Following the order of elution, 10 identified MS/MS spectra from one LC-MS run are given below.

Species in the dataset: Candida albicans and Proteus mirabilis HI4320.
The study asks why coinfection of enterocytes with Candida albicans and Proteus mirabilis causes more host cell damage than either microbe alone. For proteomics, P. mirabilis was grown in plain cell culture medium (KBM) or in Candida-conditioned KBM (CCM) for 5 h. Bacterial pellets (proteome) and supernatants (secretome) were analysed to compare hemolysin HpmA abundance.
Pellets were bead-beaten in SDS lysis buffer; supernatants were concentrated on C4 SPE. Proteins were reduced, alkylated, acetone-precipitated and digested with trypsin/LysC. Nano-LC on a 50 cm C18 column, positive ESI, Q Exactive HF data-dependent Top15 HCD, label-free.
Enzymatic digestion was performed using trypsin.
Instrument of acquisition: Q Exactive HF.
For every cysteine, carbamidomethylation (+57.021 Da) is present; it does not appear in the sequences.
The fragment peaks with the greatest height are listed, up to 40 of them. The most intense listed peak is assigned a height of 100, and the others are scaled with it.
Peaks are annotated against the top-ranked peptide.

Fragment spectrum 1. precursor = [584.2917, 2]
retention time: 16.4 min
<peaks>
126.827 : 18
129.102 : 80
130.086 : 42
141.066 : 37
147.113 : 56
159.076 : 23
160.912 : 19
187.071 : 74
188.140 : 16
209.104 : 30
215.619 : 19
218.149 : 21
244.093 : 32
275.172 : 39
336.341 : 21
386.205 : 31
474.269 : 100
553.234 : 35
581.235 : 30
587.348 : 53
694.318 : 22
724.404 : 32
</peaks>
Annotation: 474.269 -> y5, 129.102 -> y1-18, 187.071 -> b2, 147.113 -> y1, 587.348 -> y6, 130.086 -> y1-17, 275.172 -> y3, 553.234 -> a6, 244.093 -> b3, 724.404 -> y7, 386.205 -> y4-17, 209.104 -> internal-AH, 581.235 -> b6, 159.076 -> a2, 694.318 -> b7, 218.149 -> y2
Shortlist:
- ADGEAHIAQGAK 99%
Mods: none | Error: +0.7 ppm | Precursor neutral mass: 1166.569 Da | Stretches of unproven order: A1-D2, E4-A5, A8-Q9

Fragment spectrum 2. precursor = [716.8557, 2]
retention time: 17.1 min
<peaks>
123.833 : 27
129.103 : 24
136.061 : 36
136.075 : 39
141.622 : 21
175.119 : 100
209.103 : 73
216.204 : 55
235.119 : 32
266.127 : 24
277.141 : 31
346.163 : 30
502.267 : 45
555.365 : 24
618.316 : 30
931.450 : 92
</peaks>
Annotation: 175.119 -> y1, 931.450 -> y9, 209.103 -> b2, 502.267 -> b4, 618.316 -> y6, 346.163 -> b3
Shortlist:
- AHHRPSELSGGER 90%
Mods: none | Error: +0.1 ppm | Precursor neutral mass: 1431.697 Da | Stretches of unproven order: A1-H2, P5-E7, L8-E12

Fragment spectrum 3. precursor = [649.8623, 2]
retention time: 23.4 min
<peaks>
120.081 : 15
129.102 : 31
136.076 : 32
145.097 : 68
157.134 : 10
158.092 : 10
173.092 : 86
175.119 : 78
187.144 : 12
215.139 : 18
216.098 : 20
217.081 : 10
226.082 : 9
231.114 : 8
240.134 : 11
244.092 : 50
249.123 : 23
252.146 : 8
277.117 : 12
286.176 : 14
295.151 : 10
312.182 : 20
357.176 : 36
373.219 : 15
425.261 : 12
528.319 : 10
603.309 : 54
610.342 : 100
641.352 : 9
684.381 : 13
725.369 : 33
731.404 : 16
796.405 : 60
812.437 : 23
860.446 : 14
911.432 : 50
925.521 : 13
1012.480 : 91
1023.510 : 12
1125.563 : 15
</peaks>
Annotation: 175.119 -> y1, 244.092 -> b2, 357.176 -> b3, 812.437 -> y7-17, 216.098 -> a2, 373.219 -> y3, 684.381 -> y6-17, 925.521 -> y8-17, 528.319 -> y9^2, 158.092 -> y1-17, 641.352 -> parent-17^2, 226.082 -> b2-18
Shortlist:
- NELIQATRPTR 90%
Mods: none | Error: -0.2 ppm | Precursor neutral mass: 1297.710 Da | Stretches of unproven order: N1-E2, I4-R8, P9-T10
Further peaks fit a co-eluting peptide: EFYEKPTTER (2+), giving 277.117 -> b2, 603.309 -> y5, 731.404 -> y6, 860.446 -> y7, 1023.510 -> y8

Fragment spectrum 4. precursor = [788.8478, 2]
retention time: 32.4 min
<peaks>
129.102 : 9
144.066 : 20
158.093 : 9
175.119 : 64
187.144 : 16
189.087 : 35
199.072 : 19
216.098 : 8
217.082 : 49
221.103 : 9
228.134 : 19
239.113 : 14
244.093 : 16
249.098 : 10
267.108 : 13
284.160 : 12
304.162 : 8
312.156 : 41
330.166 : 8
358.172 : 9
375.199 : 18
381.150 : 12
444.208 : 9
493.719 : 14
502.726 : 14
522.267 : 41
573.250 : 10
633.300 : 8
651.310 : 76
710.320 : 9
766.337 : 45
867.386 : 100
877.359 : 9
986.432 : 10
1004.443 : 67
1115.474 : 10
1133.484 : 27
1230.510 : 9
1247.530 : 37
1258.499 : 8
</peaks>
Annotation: 867.386 -> y7, 651.310 -> y5, 1004.443 -> y8, 175.119 -> y1, 217.082 -> b2, 766.337 -> y6, 522.267 -> y4, 312.156 -> b3-18, 1247.530 -> y10, 189.087 -> a2, 1133.484 -> y9, 199.072 -> b2-18, 228.134 -> internal-IN, 375.199 -> y3, 244.093 -> internal-NE, 493.719 -> y8-18^2, 502.726 -> y8^2, 239.113 -> internal-HT, 267.108 -> internal-EH, 381.150 -> internal-NEH, 986.432 -> y8-18, 1115.474 -> y9-18, 249.098 -> internal-EH-18, 573.250 -> b5, 221.103 -> internal-HT-18, 444.208 -> b4, 158.093 -> y1-17, 1230.510 -> y10-17, 358.172 -> y3-17, 633.300 -> y5-18, 330.166 -> b3, 304.162 -> y2, 216.098 -> internal-NE-28
Shortlist:
- DTINEHTDEFAER 99%
Mods: none | Error: +0.6 ppm | Precursor neutral mass: 1575.681 Da | Stretches of unproven order: D1-T2

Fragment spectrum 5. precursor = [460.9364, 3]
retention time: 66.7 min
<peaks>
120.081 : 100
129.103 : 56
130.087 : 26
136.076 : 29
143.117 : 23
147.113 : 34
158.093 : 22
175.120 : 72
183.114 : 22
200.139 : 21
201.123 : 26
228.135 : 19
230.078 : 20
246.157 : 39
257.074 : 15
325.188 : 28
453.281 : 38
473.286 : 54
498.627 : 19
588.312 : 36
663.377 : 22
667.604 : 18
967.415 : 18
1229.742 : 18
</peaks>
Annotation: 175.120 -> y1, 473.286 -> y4, 246.157 -> y2, 453.281 -> b4, 588.312 -> y5, 325.188 -> internal-PNI, 158.093 -> y1-17
Shortlist:
- KPNILNIDNIAR 90%
Mods: none | Error: -0.8 ppm | Precursor neutral mass: 1379.787 Da | Stretches of unproven order: K1-I4, L5-I7, N9-I10

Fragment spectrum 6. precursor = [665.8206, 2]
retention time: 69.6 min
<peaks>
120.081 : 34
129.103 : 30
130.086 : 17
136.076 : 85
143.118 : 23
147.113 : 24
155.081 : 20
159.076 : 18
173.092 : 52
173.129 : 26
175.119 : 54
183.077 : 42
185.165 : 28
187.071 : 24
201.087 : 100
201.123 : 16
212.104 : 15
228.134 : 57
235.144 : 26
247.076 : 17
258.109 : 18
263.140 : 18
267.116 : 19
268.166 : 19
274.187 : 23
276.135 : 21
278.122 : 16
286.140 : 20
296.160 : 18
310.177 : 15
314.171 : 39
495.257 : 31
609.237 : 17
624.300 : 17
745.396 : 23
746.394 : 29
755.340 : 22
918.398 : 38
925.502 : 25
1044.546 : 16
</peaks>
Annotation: 201.087 -> b2, 136.076 -> imm Y, 173.092 -> a2, 183.077 -> b2-18, 314.171 -> b3, 918.398 -> y7, 495.257 -> y4, 129.103 -> y1-18, 235.144 -> internal-VY-28, 147.113 -> y1, 755.340 -> y6, 296.160 -> b3-18, 263.140 -> internal-VY, 624.300 -> y5, 130.086 -> y1-17, 310.177 -> y2
Shortlist:
- EALVYMENAYK 99%
Mods: none | Error: -0.6 ppm | Precursor neutral mass: 1329.627 Da | Stretches of unproven order: E1-A2, N8-A9

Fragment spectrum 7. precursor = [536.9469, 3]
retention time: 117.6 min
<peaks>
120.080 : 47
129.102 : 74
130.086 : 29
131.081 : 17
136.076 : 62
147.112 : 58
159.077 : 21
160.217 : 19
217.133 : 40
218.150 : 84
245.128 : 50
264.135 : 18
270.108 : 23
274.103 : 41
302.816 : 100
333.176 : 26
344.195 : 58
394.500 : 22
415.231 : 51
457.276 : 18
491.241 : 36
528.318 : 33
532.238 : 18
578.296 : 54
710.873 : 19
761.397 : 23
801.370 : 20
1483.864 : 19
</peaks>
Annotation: 218.150 -> y2, 129.102 -> y1-18, 136.076 -> imm Y, 147.112 -> y1, 344.195 -> internal-PFV, 578.296 -> internal-PFVAY, 415.231 -> internal-PFVA, 120.080 -> imm F, 274.103 -> internal-SAD, 491.241 -> y5, 528.318 -> b5, 130.086 -> y1-17, 333.176 -> y3, 801.370 -> y8-18, 457.276 -> b4
Shortlist:
- IPFVAYVQAESADAK 90%
Mods: none | Error: -0.4 ppm | Precursor neutral mass: 1607.819 Da | Stretches of unproven order: I1-V4, Y6-E10, S11-A12

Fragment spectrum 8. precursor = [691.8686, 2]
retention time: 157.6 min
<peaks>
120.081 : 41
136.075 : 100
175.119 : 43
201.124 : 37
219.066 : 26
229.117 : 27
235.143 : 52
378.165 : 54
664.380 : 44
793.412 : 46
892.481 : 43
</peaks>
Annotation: 136.075 -> imm Y, 378.165 -> b3, 235.143 -> a2, 793.412 -> y7, 664.380 -> y6, 175.119 -> y1, 892.481 -> y8, 120.081 -> imm F, 201.124 -> internal-DI-28, 229.117 -> internal-DI
Shortlist:
- VYDIVEAITGFR 90%
Mods: none | Error: -1.1 ppm | Precursor neutral mass: 1381.723 Da | Stretches of unproven order: V1-D3, A7-F11

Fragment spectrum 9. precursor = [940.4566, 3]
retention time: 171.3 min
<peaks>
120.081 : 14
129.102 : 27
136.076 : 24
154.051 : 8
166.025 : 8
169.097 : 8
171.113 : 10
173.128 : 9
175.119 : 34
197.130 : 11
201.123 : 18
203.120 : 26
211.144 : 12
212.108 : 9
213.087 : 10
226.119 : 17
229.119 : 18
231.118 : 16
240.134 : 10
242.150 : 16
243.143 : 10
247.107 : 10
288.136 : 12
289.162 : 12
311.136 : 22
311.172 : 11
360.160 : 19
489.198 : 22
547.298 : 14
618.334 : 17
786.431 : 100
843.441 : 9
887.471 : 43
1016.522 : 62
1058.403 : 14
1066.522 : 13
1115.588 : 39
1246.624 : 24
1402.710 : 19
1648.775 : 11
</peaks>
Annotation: 786.431 -> y8, 1016.522 -> y10, 887.471 -> y9, 1115.588 -> y11, 175.119 -> y1, 203.120 -> internal-VM-28, 1246.624 -> y12, 489.198 -> internal-PFDE, 360.160 -> internal-MVE, 1402.710 -> y14, 201.123 -> internal-SI, 229.119 -> internal-EV, 618.334 -> y6, 242.150 -> internal-AAV, 231.118 -> internal-VM, 120.081 -> imm F, 547.298 -> y5, 288.136 -> internal-GVM, 311.172 -> internal-PAAA, 243.143 -> internal-NK, 240.134 -> internal-PAA, 171.113 -> internal-AV, 173.128 -> internal-SI-28, 169.097 -> internal-PA
Shortlist:
- EENKPFDESIEVGVMVETPAAAVMAR 90%
Mods: none | Error: -1.3 ppm | Precursor neutral mass: 2818.348 Da | Stretches of unproven order: E1-V12, G13-V14, P19-A20, A22-A25

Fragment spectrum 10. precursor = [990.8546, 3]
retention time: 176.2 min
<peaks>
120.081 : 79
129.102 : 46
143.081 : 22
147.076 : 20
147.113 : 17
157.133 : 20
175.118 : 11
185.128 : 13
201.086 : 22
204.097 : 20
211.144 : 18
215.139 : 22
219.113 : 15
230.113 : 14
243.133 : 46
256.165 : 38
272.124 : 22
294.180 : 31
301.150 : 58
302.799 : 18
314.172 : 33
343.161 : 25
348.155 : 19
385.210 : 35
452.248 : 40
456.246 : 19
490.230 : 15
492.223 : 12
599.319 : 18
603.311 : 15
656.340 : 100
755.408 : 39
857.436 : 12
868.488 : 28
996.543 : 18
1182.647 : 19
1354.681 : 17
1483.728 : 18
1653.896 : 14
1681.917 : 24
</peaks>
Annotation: 656.340 -> y6, 120.081 -> imm F, 243.133 -> internal-IE, 129.102 -> y1-18, 452.248 -> y4, 755.408 -> y7, 256.165 -> b3, 385.210 -> b4, 314.172 -> internal-AIE, 294.180 -> y2, 868.488 -> y8, 143.081 -> b2, 215.139 -> internal-IE-28, 201.086 -> internal-EA, 157.133 -> internal-AI-28, 348.155 -> internal-EAF, 1182.647 -> y11, 456.246 -> b5, 599.319 -> y5, 996.543 -> y9, 1483.728 -> y14, 1354.681 -> y13, 147.113 -> y1, 219.113 -> internal-AF, 603.311 -> b6, 230.113 -> internal-TGA, 185.128 -> internal-AI
Shortlist:
- AAIEAFIDSVTGALKEGDSVQLVGFGTFK 99%
Mods: none | Error: +1.1 ppm | Precursor neutral mass: 2969.542 Da | Stretches of unproven order: I7-K15, G17-D18, S19-V20, G26-T27